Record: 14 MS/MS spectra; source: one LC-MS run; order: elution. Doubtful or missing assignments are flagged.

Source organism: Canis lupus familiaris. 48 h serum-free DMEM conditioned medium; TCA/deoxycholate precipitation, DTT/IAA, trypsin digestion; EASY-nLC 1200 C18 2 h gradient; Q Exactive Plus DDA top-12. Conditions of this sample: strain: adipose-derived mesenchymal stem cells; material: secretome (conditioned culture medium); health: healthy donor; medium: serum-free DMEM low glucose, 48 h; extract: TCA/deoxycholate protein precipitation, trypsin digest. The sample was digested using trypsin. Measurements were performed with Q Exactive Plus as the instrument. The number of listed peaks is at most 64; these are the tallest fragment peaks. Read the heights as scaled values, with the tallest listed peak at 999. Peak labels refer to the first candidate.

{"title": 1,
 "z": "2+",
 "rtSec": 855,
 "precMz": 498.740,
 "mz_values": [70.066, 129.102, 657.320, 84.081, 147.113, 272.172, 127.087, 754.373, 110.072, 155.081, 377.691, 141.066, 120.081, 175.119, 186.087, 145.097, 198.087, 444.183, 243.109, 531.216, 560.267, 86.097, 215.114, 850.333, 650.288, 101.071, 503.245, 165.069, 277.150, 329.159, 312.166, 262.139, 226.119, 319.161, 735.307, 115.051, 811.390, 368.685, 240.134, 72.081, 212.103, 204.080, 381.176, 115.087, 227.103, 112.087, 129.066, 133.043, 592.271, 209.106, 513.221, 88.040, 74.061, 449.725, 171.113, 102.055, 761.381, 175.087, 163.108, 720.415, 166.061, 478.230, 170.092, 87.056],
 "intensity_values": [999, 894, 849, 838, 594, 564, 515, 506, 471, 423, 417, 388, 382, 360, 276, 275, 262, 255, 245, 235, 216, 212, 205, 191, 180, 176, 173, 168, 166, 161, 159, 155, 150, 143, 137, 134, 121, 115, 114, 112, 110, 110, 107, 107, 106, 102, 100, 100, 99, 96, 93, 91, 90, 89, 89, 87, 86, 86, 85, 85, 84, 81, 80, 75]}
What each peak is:
147.113 y1 +K
503.245 y5
560.267 y6 +G
657.320 y7 +P
754.373 y8 +P
377.691 y8++
811.390 y9 +G
115.051 b2 +GG
186.087 b3 +A
243.109 b4 +G
129.102 y1-H2O
368.685 y8-H2O++
87.056 a2
215.114 a4
226.119 internal AGP
70.066 imm P
84.081 imm K-NH3
102.055 imm E
First choice: GGAGPPGP[+15.9949]EGGK (prob. 25%); anything else (prob. 75%)
Observed mass: 995.465 Da

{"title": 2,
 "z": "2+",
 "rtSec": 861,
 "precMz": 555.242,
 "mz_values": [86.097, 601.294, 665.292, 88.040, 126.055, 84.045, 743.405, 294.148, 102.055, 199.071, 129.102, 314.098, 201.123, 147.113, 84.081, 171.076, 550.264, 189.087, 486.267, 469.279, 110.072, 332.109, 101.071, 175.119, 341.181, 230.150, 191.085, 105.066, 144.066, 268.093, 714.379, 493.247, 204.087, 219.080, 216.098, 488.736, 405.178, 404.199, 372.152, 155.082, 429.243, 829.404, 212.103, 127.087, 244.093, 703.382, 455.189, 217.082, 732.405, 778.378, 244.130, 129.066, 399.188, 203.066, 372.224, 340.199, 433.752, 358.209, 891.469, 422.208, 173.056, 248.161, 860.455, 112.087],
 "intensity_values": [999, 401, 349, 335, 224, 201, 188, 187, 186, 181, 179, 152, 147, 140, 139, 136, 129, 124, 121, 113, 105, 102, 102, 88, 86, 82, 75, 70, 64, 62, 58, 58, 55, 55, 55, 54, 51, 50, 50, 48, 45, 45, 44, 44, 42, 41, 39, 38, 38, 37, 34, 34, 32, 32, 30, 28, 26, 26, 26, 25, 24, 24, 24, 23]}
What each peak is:
147.113 y1 +K
294.148 y2 +M[+15.9949]
422.208 y3 +Q
493.247 y4 +A
550.264 y5 +G
665.292 y6 +N[+0.9840]
778.378 y7 +L
217.082 b2 +ES
332.109 b3 +D
129.102 y1-H2O
230.150 y2-CH4SO
358.209 y3-CH4SO
404.199 y3-H2O
405.178 y3-NH3
429.243 y4-CH4SO
486.267 y5-CH4SO
601.294 y6-CH4SO
714.379 y7-CH4SO
829.404 y8-CH4SO
199.071 b2-H2O
314.098 b3-H2O
102.055 a1
189.087 a2
129.066 internal GA
173.056 internal N[+0.9840]G
203.066 internal SD
244.093 internal N[+0.9840]GA
372.152 internal N[+0.9840]GAQ
84.045 imm E-H2O
84.081 imm K-NH3
86.097 imm L/I
88.040 imm D
101.071 imm Q
First choice: ESDLN[+0.9840]GAQM[+15.9949]K (prob. 99%)
Formula: C43H72N12O20S
Explained intensity: 69%
Bond coverage: 8 of 9
Observed mass: 1108.469 Da

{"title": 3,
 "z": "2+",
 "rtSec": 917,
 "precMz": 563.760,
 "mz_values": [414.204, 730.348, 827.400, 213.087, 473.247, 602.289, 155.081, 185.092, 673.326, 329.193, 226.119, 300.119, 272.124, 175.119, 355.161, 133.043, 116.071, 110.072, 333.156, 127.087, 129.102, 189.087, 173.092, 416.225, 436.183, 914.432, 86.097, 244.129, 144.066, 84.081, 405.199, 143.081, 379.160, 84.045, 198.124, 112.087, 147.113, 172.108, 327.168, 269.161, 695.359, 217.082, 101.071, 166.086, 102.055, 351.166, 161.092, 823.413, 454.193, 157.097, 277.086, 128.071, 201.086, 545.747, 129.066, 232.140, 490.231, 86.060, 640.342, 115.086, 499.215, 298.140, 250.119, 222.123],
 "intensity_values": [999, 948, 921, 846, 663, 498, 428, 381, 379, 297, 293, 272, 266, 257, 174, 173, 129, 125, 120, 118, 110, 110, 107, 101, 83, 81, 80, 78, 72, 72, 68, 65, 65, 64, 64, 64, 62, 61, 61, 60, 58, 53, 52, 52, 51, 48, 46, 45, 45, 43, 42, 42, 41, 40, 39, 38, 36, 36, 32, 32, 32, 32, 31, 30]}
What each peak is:
175.119 y1 +R
232.140 y2 +G
329.193 y3 +P
416.225 y4 +S
473.247 y5 +G
602.289 y6 +E
673.326 y7 +A
730.348 y8 +G
827.400 y9 +P
414.204 y9++
914.432 y10 +S
213.087 b2 +[+26.0157]-EG
300.119 b3 +S
454.193 b5 +PG
405.199 y9-H2O++
379.160 b4-H2O
436.183 b5-H2O
128.071 a1
185.092 a2
272.124 a3
101.071 internal GA-CO
127.087 internal PG-CO
129.066 internal GA
155.081 internal PG
173.092 internal AE-CO
201.086 internal AE
226.119 internal PGA
355.161 internal PGAE
499.215 internal PGAEGS
84.045 imm E-H2O
102.055 imm E
112.087 imm R-NH3
First choice: [+26.0157]-EGSPGAEGSPGR (prob. 85%); anything else (prob. 15%)
Explained intensity: 81%
Bond coverage: 10 of 11
Observed mass: 1125.505 Da

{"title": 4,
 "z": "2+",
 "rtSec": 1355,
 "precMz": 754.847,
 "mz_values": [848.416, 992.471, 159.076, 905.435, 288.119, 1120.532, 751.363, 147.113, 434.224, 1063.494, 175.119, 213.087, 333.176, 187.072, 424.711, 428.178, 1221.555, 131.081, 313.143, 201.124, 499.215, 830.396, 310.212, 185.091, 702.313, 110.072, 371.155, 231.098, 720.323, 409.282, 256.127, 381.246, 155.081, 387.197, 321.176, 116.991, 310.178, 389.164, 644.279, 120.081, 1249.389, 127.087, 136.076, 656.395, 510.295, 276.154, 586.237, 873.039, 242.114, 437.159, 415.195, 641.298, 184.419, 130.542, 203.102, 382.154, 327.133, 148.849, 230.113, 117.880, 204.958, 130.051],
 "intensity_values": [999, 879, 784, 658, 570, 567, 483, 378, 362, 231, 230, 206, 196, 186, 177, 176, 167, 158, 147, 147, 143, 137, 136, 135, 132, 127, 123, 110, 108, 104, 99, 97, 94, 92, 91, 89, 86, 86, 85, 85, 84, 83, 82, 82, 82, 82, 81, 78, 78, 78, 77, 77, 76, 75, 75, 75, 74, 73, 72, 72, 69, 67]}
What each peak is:
147.113 y1 +K
276.154 y2 +E
333.176 y3 +G
434.224 y4 +T
751.363 y7 +P[+15.9949]GF
848.416 y8 +P
424.711 y8++
905.435 y9 +G
992.471 y10 +S
1063.494 y11 +A
1120.532 y12 +G
159.076 b2 +TG
288.119 b3 +E
389.164 b4 +T
830.396 y8-H2O
371.155 b4-H2O
428.178 b5-H2O
499.215 b6-H2O
131.081 a2
127.087 internal GP-CO
155.081 internal GP
187.072 internal GE
203.102 internal ET-CO
213.087 internal ET-H2O
230.113 internal TGA
231.098 internal ET
242.114 internal SGP
415.195 internal PP[+15.9949]GF
120.081 imm F
First choice: TGETGASGPP[+15.9949]GFTGEK (prob. 70%); anything else (prob. 30%)
Observed mass: 1507.679 Da

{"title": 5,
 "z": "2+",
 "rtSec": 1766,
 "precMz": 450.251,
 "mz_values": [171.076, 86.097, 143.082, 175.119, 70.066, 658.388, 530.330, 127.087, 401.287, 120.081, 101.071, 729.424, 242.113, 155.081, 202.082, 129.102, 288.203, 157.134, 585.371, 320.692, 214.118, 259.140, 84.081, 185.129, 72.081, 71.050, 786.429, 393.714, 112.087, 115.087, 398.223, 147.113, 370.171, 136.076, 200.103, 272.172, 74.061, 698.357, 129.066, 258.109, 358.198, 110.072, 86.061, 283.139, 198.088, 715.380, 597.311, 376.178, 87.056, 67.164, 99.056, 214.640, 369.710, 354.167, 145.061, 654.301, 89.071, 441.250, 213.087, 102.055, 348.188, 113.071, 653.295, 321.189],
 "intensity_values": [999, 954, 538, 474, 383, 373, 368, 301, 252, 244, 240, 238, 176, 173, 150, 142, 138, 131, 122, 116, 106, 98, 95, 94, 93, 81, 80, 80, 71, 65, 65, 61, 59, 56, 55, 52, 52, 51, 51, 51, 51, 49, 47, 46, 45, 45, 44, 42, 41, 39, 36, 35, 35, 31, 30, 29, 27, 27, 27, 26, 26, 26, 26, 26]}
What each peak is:
175.119 y1 +R
288.203 y2 +L
401.287 y3 +L
530.330 y4 +E
658.388 y5 +Q
729.424 y6 +A
171.076 b2 +[+26.0157]-SG
242.113 b3 +A
370.171 b4 +Q
320.692 y5-H2O++
86.061 a1
143.082 a2
214.118 a3
441.250 prec-H2O++
129.066 internal GA
200.103 internal AQ
258.109 internal QE
86.097 imm L/I
101.071 imm Q
102.055 imm E
112.087 imm R-NH3
First choice: [+26.0157]-SGAQELLR (prob. 85%); anything else (prob. 15%)
Explained intensity: 61%
Bond coverage: 6 of 7
Observed mass: 898.487 Da

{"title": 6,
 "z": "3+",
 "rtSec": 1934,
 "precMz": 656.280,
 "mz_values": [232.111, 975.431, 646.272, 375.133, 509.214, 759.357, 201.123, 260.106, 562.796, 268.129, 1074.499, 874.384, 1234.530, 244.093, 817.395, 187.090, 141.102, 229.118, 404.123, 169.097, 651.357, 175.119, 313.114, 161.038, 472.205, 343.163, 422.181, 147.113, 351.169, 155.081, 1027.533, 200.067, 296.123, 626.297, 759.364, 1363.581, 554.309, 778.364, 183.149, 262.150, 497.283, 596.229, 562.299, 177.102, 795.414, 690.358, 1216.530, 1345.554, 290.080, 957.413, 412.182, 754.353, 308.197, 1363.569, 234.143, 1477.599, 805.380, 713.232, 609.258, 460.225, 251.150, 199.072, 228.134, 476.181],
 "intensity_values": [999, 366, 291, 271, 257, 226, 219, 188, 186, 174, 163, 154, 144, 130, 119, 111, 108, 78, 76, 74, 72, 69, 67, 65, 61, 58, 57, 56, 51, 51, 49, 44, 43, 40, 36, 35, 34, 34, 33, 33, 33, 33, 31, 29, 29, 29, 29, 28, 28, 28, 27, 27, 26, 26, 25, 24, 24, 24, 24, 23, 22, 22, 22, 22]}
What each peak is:
175.119 y1 +R
262.150 y2 +S
422.181 y3 +C[+57.0215]
509.214 y4 +S
646.272 y5 +H
759.357 y6 +L
874.384 y7 +D
975.431 y8 +T
1074.499 y9 +V
1234.530 y10 +C[+57.0215]
1363.569 y11 +E
260.106 b2 +C[+57.0215]V
375.133 b3 +D
957.413 y8-H2O
1216.530 y10-H2O
609.258 y10-NH3++
1345.554 y11-H2O
232.111 a2
201.123 internal VT
228.134 internal IN
229.118 internal DI
244.093 internal NE
251.150 internal LH
290.080 internal EC[+57.0215]
343.163 internal DIN
404.123 internal NEC[+57.0215]
472.205 internal DINE
476.181 internal C[+57.0215]VTD
First choice: C[+57.0215]VDINEC[+57.0215]VTDLHSC[+57.0215]SR via the M+2 peak (prob. 98%)
Formula: C76H125N25O30S3
Explained intensity: 68%
Bond coverage: 13 of 15
Observed mass: 1965.818 Da (M+2 peak)

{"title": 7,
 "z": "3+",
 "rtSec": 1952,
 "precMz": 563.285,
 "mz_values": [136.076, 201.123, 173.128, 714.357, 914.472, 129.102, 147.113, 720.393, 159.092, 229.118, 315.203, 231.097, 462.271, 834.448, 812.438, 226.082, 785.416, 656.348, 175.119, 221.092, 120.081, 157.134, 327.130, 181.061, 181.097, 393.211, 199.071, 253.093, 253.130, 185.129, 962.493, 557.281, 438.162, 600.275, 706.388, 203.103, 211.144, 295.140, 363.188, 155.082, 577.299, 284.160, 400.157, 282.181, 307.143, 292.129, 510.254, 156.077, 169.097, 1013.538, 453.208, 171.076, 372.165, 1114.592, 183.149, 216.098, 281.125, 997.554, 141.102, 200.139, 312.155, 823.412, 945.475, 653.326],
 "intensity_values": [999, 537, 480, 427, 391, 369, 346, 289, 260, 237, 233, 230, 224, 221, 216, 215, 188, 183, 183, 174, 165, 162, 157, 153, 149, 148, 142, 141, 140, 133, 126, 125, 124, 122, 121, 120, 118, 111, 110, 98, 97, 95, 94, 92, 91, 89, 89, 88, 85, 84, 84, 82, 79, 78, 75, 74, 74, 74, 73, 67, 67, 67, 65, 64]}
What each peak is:
147.113 y1 +K
315.203 y3 +PA
462.271 y4 +F
577.299 y5 +D
714.357 y6 +H
914.472 y8 +TV
1013.538 y9 +V
1114.592 y10 +T
129.102 y1-H2O
200.139 y2-H2O
201.123 y2-NH3
226.082 b2-H2O
327.130 b3-H2O
216.098 a2
453.208 internal TVHD
120.081 imm F
First choice: ENTEVTVTVHDFPAK via the M+1 peak (prob. 99%)
Formula: C74H115N19O26
Explained intensity: 32%
Bond coverage: 8 of 14
Observed mass: 1686.833 Da (M+1 peak)

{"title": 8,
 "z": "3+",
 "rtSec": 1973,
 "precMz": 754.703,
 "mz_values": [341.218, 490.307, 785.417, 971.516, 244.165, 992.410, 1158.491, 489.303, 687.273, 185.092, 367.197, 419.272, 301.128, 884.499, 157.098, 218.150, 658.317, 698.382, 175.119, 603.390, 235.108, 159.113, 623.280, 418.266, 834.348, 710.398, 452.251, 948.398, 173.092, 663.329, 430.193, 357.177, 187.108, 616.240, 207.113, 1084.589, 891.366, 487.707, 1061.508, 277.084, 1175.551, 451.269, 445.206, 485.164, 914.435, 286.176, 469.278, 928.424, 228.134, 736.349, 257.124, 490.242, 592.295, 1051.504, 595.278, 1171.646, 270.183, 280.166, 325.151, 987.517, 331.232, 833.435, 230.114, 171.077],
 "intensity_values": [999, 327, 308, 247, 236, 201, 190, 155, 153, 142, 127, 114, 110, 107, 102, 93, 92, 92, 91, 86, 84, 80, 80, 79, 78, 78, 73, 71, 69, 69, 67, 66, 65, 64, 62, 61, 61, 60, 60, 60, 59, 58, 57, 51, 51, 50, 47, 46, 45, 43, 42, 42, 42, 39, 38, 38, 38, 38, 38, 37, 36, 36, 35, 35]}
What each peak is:
244.165 y2 +PK
341.218 y3 +P
469.278 y4 +Q
698.382 y6 +TQ
785.417 y7 +S
884.499 y8 +V
971.516 y9 +S
1084.589 y10 +I
1171.646 y11 +S
277.084 b2 +M[+15.9949]E
616.240 b5 +TTH
687.273 b6 +A
834.348 b7 +F
891.366 b8 +G
992.410 b9 +T
451.269 y4-H2O
452.251 y4-NH3
623.280 b6-CH4SO
487.707 b9-H2O++
1158.491 b11-H2O
157.098 internal PS-CO
159.113 internal SV-CO
185.092 internal PS
187.108 internal SV
230.114 internal TQ
257.124 internal QQ
445.206 internal STQQ
First choice: M[+15.9949]ETTHAFGTPSISVSTQQPPK via the M+2 peak (prob. 99%)
Formula: C97H154N26O34S
Explained intensity: 58%
Bond coverage: 15 of 20
Observed mass: 2261.087 Da (M+2 peak)

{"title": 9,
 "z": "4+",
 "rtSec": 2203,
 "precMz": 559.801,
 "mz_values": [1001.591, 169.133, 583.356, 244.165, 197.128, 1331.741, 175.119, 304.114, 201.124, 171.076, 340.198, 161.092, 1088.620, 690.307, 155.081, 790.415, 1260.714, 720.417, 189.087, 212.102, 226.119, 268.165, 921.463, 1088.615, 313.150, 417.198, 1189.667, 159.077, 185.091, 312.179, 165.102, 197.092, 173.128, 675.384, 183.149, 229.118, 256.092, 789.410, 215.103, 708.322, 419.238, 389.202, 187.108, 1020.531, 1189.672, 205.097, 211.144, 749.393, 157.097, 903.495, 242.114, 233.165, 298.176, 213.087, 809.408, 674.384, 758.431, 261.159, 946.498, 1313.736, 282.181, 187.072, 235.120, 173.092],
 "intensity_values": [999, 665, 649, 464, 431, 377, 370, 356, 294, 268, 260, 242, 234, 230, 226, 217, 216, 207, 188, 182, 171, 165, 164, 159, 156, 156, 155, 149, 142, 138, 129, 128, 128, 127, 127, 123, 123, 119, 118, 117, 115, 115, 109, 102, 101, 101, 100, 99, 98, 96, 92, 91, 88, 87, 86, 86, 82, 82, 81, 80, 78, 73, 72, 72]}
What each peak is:
244.165 y2 +PK
583.356 y5 +PNK
720.417 y6 +H
1001.591 y9 +PLA
1088.620 y10 +S
1189.667 y11 +T
1260.714 y12 +A
1331.741 y13 +A
189.087 b2 +TS
304.114 b3 +D
417.198 b4 +I
708.322 b7 +FGS
1313.736 y13-H2O
171.076 b2-H2O
690.307 b7-H2O
161.092 a2
389.202 a4
155.081 internal AT-H2O
157.097 internal SP-CO
169.133 internal PV-CO
173.092 internal AT
183.149 internal PL-CO
185.091 internal SP
197.128 internal PV
201.124 internal DI-CO
205.097 internal FG
211.144 internal PL
212.102 internal PN
229.118 internal DI
233.165 internal IF-CO
235.120 internal HP
242.114 internal GSP
261.159 internal IF
268.165 internal PVA
282.181 internal PLA
298.176 internal SPL
340.198 internal PNK
419.238 internal PLAH
First choice: TSDIFGSPVAATSPLAHPNKPK via the M+1 peak (prob. 99%)
Formula: C100H159N27O31
Explained intensity: 72%
Bond coverage: 12 of 21
Observed mass: 2235.175 Da (M+1 peak)

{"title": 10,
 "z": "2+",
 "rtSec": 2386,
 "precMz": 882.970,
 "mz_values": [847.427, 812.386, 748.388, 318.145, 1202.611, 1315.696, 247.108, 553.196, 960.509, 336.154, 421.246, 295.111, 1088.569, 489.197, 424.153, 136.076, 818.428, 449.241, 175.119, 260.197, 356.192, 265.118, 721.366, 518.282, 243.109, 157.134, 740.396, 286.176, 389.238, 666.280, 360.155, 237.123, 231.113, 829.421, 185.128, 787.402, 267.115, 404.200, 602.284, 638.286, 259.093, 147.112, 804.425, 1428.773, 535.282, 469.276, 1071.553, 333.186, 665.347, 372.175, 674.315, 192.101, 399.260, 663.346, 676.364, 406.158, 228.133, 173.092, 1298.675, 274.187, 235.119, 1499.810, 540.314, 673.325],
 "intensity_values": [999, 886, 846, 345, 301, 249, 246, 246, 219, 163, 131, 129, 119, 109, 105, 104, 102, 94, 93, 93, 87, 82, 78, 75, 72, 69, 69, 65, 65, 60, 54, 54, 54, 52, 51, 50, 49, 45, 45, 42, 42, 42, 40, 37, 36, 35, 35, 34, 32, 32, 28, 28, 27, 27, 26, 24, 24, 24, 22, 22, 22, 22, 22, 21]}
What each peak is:
175.119 y1 +R
274.187 y2 +V
535.282 y5 +SSS
663.346 y6 +Q
847.427 y8 +PS
960.509 y9 +I
1088.569 y10 +Q
1202.611 y11 +N
1315.696 y12 +L
1428.773 y13 +I
1499.810 y14 +A
265.118 b2 +YT
336.154 b3 +A
449.241 b4 +I
676.364 b6 +LN
804.425 b7 +Q
829.421 y8-H2O
247.108 b2-H2O
318.145 b3-H2O
787.402 b7-NH3
1298.675 b12-H2O
237.123 a2
421.246 a4
157.134 internal AI-CO
173.092 internal TA
185.128 internal AI
228.133 internal LN
243.109 internal NQ
286.176 internal TAI
356.192 internal LNQ
399.260 internal TAIL
469.276 internal ILNQ
136.076 imm Y
First choice: YTAILNQIPSQSSSVR via the M+1 peak (prob. 99%)
Formula: C76H126N22O26
Explained intensity: 53%
Bond coverage: 11 of 15
Observed mass: 1763.925 Da (M+1 peak)

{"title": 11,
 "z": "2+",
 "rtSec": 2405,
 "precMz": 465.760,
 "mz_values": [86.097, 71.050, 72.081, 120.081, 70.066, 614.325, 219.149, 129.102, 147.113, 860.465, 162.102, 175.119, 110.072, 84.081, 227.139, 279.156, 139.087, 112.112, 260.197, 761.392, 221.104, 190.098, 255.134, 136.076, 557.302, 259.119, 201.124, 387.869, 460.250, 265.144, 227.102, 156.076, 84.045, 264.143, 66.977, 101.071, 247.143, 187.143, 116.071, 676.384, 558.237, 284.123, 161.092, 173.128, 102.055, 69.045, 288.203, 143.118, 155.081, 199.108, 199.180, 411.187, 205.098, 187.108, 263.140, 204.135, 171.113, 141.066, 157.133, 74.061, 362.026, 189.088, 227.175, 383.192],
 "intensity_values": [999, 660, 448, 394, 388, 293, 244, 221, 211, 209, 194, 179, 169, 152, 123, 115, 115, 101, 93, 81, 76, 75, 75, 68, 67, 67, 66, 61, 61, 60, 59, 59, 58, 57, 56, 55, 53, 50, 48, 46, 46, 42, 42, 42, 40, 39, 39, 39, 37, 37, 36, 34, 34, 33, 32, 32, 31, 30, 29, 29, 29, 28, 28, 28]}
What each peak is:
147.113 y1 +K
260.197 y2 +L
676.384 y6
255.134 b2 +[+26.0157]-LD
558.237 b5 +SSE
129.102 y1-H2O
411.187 b4-H2O
112.112 a1
227.139 a2
84.045 imm E-H2O
84.081 imm K-NH3
86.097 imm L/I
102.055 imm E
First choice: [+26.0157]-LDSSELLK (prob. 40%); anything else (prob. 60%)
Observed mass: 929.505 Da

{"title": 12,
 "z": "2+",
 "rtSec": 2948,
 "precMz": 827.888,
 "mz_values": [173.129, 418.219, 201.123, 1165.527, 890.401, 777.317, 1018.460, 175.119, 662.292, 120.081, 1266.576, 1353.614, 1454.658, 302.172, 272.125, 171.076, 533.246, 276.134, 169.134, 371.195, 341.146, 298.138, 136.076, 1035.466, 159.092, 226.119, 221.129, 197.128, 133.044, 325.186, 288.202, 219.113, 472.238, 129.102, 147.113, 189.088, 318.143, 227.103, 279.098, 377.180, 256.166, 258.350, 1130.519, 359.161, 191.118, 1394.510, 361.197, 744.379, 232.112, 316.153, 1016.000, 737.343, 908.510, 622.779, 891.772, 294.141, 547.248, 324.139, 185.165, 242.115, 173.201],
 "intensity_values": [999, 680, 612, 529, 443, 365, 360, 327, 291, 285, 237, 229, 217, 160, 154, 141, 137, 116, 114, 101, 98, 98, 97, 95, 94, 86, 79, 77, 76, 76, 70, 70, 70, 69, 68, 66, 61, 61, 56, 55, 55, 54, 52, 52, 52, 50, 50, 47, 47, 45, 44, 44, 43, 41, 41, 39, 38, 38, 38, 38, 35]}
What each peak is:
175.119 y1 +R
361.197 y2 +W
418.219 y3 +G
533.246 y4 +D
662.292 y5 +E
777.317 y6 +D
890.401 y7 +I
1018.460 y8 +Q
1165.527 y9 +F
1266.576 y10 +T
1353.614 y11 +S
1454.658 y12 +T
201.123 b2 +SI
302.172 b3 +T
371.195 b4-H2O
472.238 b5-H2O
173.129 a2
171.076 internal TS-H2O
189.088 internal TS
276.134 internal FQ
377.180 internal TFQ
120.081 imm F
159.092 imm W
First choice: SITSTFQIDEDGWR (prob. 99%)
Formula: C72H107N19O26
Explained intensity: 73%
Bond coverage: 12 of 13
Observed mass: 1653.761 Da
Specificity: one end was not made by the enzyme

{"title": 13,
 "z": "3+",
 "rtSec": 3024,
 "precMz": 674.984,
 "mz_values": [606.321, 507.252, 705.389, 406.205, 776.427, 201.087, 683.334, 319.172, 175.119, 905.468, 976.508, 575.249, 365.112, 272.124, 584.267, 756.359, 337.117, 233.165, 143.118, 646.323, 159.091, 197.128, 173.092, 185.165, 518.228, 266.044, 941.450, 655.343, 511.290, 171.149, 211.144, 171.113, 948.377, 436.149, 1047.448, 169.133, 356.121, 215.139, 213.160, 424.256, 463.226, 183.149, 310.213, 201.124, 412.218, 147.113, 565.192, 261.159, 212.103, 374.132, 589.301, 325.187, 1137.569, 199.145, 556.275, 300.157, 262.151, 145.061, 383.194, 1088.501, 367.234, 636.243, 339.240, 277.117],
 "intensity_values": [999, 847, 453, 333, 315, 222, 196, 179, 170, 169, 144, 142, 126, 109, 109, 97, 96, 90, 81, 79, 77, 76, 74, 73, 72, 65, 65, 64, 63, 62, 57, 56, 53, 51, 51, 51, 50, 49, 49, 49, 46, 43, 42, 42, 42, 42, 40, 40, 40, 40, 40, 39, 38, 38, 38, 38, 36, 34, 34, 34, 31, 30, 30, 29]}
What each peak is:
175.119 y1 +R
262.151 y2 +S
319.172 y3 +G
406.205 y4 +S
507.252 y5 +T
606.321 y6 +V
705.389 y7 +V
776.427 y8 +A
905.468 y9 +E
976.508 y10 +A
374.132 b5
584.267 b7 +PL
683.334 b8 +V
948.377 b11 +C[+47.9847]GG
1047.448 b12 +V
356.121 b5-H2O
145.061 a2
556.275 a7
655.343 a8
143.118 internal VA-CO
171.113 internal VA
171.149 internal VV-CO
173.092 internal AE-CO
183.149 internal PL-CO
185.165 internal LV-CO
199.145 internal VV
201.087 internal AE
201.124 internal VT
211.144 internal PL
212.103 internal GGP
213.160 internal LV
266.044 internal C[+47.9847]GG
272.124 internal AEA
300.157 internal VAE
310.213 internal PLV
325.187 internal GGPL
365.112 internal VC[+47.9847]GG
367.234 internal GPLV
518.228 internal PLVC[+47.9847]G
575.249 internal PLVC[+47.9847]GG
First choice: GDSGGPLVC[+47.9847]GGVAEAVVTSGSR (prob. 85%); anything else (prob. 15%)
Formula: C80H135N25O34S
Explained intensity: 82%
Bond coverage: 14 of 21
Observed mass: 2021.930 Da

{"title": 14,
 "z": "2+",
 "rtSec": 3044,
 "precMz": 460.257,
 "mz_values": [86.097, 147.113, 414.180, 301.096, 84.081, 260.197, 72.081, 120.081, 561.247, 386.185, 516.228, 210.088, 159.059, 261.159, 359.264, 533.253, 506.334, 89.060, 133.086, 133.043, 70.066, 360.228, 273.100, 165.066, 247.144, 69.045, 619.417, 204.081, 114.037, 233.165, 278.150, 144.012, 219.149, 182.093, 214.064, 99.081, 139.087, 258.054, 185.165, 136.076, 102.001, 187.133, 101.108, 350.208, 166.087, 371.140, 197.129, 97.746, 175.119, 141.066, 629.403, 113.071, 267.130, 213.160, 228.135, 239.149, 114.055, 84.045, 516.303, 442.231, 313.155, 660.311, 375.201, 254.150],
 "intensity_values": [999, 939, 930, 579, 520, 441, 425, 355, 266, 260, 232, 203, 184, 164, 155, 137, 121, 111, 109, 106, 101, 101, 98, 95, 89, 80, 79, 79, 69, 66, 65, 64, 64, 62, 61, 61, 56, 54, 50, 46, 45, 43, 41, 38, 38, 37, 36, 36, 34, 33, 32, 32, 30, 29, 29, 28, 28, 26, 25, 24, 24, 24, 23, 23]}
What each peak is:
147.113 y1 +K
260.197 y2 +L
359.264 y3 +V
506.334 y4 +F
619.417 y5 +L
301.096 b2 +[+26.0157]-C[+57.0215]N
414.180 b3 +L
561.247 b4 +F
660.311 b5 +V
159.059 a1
273.100 a2
386.185 a3
533.253 a4
185.165 internal VL-CO
213.160 internal VL
219.149 internal FV-CO
228.135 internal NL
233.165 internal LF-CO
247.144 internal FV
261.159 internal LF
360.228 internal LFV
375.201 internal NLF
72.081 imm V
84.081 imm K-NH3
86.097 imm L/I
101.108 imm K
120.081 imm F
133.043 imm C(cam)
First choice: [+26.0157]-C[+57.0215]NLFVLK (prob. 90%)
Explained intensity: 77%
Bond coverage: 5 of 6
Observed mass: 918.499 Da